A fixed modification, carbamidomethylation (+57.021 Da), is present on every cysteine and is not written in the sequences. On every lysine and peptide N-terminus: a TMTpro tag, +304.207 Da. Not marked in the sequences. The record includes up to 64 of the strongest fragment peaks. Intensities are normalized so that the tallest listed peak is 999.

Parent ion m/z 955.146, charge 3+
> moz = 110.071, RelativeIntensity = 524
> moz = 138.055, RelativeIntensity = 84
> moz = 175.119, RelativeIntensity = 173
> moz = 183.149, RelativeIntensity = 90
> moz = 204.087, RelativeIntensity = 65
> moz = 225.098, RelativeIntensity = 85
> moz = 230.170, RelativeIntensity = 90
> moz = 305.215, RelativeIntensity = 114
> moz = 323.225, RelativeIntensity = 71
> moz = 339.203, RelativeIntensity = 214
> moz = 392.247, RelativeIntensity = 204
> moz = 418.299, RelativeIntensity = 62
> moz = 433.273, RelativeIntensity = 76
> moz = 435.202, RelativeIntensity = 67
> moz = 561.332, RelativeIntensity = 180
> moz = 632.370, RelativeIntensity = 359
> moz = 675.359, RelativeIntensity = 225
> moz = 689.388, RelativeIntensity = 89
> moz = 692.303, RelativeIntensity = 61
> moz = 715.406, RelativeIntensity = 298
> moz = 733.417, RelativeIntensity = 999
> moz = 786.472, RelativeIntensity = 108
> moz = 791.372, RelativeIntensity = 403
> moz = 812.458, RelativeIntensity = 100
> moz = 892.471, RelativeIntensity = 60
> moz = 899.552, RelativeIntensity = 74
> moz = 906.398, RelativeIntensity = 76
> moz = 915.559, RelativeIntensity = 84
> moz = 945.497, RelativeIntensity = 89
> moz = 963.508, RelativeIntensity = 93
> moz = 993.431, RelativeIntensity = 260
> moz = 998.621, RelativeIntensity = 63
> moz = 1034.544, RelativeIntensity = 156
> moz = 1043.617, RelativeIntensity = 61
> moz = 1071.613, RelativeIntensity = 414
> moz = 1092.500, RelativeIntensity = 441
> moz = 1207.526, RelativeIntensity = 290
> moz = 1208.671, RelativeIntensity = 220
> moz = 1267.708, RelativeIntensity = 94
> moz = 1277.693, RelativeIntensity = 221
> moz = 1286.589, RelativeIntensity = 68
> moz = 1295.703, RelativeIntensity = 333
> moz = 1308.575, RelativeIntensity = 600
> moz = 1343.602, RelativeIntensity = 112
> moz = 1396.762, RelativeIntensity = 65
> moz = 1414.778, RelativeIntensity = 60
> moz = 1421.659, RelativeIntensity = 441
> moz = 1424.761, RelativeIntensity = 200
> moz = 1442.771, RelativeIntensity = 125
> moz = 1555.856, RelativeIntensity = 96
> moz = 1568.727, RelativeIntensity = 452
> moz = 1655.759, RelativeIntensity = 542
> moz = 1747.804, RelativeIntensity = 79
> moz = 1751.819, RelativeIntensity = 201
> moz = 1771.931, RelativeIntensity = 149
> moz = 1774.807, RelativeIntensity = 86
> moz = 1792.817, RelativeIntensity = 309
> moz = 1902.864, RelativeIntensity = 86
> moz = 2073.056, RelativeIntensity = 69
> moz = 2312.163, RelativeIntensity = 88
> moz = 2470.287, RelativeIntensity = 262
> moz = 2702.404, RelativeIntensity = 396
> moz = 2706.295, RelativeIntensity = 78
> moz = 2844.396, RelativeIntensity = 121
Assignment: GAQATPIQHSFLTDVSDVQEMER - confident, 99%
Molecular formula: C116[13C]7H196N32[15N]2O42S
Theoretical neutral mass: 2862.4143 Da
Intensity explained: 74%
Bond coverage: 17 of 22
Neutral mass: 2862.416 Da
Order not shown by the fragments: G1-A2, P6-Q8, Q19-E20, M21-E22
Ions assigned: {"110.071": "H immonium", "175.119": "y1+", "225.098": "internal HS", "305.215": "cleaved tag", "339.203": "internal PIQ", "433.273": "b2+", "435.202": "y3+", "561.332": "b3+", "632.370": "b4+", "692.303": "y5+", "715.406": "b5-H2O+", "733.417": "b5+", "791.372": "y6+", "812.458": "b6-H2O+", "906.398": "y7+", "993.431": "y8+", "1043.617": "a8+", "1071.613": "b8+", "1092.500": "y9+", "1207.526": "y10+", "1208.671": "b9+", "1267.708": "a10+", "1277.693": "b10-H2O+", "1295.703": "b10+", "1308.575": "y11+", "1414.778": "a11+", "1421.659": "y12+", "1424.761": "b11-H2O+", "1442.771": "b11+", "1555.856": "b12+", "1568.727": "y13+", "1655.759": "y14+", "1771.931": "b14+", "1774.807": "y15-H2O+", "1792.817": "y15+", "1902.864": "y16-H2O+", "2073.056": "b17+"}

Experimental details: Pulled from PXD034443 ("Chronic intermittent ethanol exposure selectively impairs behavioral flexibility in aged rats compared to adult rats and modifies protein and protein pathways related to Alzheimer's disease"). Sample species: Rattus norvegicus. Recorded for this sample: material: hippocampus; time: aged (70 weeks old at start); tmt mix: ethanol gavage and water gavage rats; fraction: 18. The protein sample was treated with trypsin for digestion. These spectra were measured on Q Exactive HF.